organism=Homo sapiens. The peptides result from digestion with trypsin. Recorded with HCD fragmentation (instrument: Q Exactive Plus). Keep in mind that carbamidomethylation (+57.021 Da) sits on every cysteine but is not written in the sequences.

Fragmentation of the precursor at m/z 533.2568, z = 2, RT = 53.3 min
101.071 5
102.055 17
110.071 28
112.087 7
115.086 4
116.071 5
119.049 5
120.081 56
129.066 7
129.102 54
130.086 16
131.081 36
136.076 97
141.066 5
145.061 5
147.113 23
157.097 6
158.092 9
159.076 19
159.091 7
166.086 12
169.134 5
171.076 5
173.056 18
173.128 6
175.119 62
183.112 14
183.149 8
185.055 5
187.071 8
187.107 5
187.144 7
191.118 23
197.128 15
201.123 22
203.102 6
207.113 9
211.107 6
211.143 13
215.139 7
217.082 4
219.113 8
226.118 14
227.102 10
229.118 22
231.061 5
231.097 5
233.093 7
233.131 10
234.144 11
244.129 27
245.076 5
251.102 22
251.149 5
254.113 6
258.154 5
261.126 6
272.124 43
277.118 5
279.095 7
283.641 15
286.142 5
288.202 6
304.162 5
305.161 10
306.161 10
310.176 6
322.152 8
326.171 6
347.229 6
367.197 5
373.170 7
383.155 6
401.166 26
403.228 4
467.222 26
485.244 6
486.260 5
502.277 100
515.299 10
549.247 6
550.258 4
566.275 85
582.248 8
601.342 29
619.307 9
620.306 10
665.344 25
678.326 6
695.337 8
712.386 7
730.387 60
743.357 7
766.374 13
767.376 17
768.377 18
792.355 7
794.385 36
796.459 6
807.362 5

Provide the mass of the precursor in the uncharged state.
With 1.00728 as the proton mass, (m/z − 1.00728) × 2 = 1064.499 Da.

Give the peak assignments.
ion	m/z
immonium E	102.055
immonium R-NH3	112.087
immonium F	120.081
a2	145.061
y1-NH3	158.092
b2	173.056
y1	175.119
a3	244.129
b3-H2O	254.113
y2-CH4SO	258.154
b3	272.124
y4²⁺	283.641
int(GVE)	286.142
y2	322.152
int(EVP)	326.171
a4	373.170
b4-H2O	383.155
b4	401.166
y4-CH4SO	502.277
y4-NH3	549.247
y4	566.275
y5-CH4SO	601.342
y5	665.344
y6-CH4SO	730.387
y6	794.385

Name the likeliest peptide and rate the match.
1. DGVEVPFM[Oxidation]R, 99%

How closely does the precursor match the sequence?
The expected m/z is 533.2553, making the error +2.8 ppm.

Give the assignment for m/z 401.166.
The m/z 401.166 peak is b4, meaning the first 4 residues (DGVE), charge 1+.

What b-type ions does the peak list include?
b2, b3 and b4.